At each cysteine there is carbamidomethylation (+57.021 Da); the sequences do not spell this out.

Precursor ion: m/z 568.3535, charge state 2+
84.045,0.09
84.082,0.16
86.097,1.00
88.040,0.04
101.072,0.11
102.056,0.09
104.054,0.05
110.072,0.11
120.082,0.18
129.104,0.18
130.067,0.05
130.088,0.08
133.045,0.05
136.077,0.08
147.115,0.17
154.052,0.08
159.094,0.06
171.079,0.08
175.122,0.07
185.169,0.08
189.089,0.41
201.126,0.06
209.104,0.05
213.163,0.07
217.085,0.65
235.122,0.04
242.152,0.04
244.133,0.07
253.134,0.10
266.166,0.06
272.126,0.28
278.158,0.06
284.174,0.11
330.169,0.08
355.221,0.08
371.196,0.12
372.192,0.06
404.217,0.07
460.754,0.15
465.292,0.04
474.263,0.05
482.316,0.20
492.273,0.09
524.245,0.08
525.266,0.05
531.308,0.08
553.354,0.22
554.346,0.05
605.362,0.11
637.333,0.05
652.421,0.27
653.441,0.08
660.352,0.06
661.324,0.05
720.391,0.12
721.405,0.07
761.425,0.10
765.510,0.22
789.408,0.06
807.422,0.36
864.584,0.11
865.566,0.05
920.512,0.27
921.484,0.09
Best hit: DGVVLVAPPLR
Match probability: 99%
Formula: C52H90N14O14
Mass error: +14.4 ppm
From protein: U6 snRNA-associated Sm-like protein LSm3 (LSM3, P62310)
Protein positions: 90-100
Termini: one end was not made by the enzyme
Order not shown by the fragments: D1-V3, P8-L10
What each peak is: 86.097 immonium L/I | 88.040 a1 | 175.122 y1 | 244.133 a3 | 272.126 b3 | 371.196 b4 | 465.292 y4-NH3 | 482.316 y4 | 553.354 y5 | 652.421 y6 | 765.510 y7 | 864.584 y8

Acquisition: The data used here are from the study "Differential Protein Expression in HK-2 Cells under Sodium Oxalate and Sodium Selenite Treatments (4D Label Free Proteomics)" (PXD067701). Organism: Homo sapiens. Conditions of this sample: strain: HK-2; material: cells. Protease used: trypsin. Acquired on Q Exactive with HCD.